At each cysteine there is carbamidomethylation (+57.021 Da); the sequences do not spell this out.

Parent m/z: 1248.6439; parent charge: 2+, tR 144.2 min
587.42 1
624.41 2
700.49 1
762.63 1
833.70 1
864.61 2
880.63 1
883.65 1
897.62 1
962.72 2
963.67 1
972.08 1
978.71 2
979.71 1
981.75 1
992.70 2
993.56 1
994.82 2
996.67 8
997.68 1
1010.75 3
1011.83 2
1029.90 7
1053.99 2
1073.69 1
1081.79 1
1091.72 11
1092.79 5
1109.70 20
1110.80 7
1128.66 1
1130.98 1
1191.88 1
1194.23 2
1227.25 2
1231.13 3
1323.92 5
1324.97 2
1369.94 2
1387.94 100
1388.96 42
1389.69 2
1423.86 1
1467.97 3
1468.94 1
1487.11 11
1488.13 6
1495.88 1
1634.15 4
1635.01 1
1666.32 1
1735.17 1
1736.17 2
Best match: LYIDEQTFVPCTPLGIM[Oxidation]EILK 0.99
Modifications: oxidation on M17
Formula: C114H182N24O34S2
Theoretical neutral mass: 2495.2692 Da
Backbone bonds with an ion: 5 of 20
Protein: Bifunctional protein FolD (folD, A6QFS2)
Protein's organism: Staphylococcus aureus
Order taken from the database: L1-D4, E5-T7, P10-T12, P13-K21
Marked peaks:
587.42 1 ?
624.41 2 ?
700.49 1 ?
762.63 1 ?
833.70 1 ?
864.61 2 ?
880.63 1 ?
883.65 1 ?
897.62 1 ?
962.72 2 ?
963.67 1 ?
972.08 1 ?
978.71 2 ?
979.71 1 ?
981.75 1 ?
992.70 2 b8-H2O
993.56 1 b8-H2O isotope
994.82 2 ?
996.67 8 y17 2+
997.68 1 ?
1010.75 3 b8
1011.83 2 ?
1029.90 7 y9
1053.99 2 ?
1073.69 1 ?
1081.79 1 ?
1091.72 11 b9-H2O
1092.79 5 ?
1109.70 20 b9
1110.80 7 ?
1128.66 1 ?
1130.98 1 ?
1191.88 1 ?
1194.23 2 ?
1227.25 2 ?
1231.13 3 ?
1323.92 5 ?
1324.97 2 ?
1369.94 2 y12-H2O
1387.94 100 y12
1388.96 42 y12 isotope
1389.69 2 ?
1423.86 1 ?
1467.97 3 b12
1468.94 1 ?
1487.11 11 y13
1488.13 6 y13 isotope
1495.88 1 ?
1634.15 4 y14
1635.01 1 y14 isotope
1666.32 1 ?
1735.17 1 ?
1736.17 2 ?

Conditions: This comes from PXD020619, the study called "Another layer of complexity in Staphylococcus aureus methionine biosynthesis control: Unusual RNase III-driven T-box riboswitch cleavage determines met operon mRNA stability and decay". The specimen is from Staphylococcus aureus subsp. aureus str. Newman. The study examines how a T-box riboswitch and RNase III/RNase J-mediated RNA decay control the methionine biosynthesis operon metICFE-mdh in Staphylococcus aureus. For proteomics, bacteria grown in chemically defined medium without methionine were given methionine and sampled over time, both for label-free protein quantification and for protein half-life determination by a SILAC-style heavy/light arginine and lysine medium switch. The protein sample was treated with trypsin for digestion. Precursor fragmentation: CID. Fragment tolerance: 0.5 m/z.